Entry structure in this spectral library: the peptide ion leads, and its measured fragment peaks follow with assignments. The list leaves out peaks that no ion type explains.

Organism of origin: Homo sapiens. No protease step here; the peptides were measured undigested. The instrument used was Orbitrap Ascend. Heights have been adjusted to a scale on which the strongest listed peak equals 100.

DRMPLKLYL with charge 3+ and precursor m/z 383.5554
255.109 85 b2-NH3
272.136 100 b2
295.168 11 y2
375.182 20 a3
403.176 78 b3
427.750 14 b7²⁺
452.323 13 internal PLKL
536.346 28 y4
585.319 19 a5
613.314 52 b5
741.409 41 b6
836.481 73 b7-H2O
854.489 10 b7
Est. probability: 99%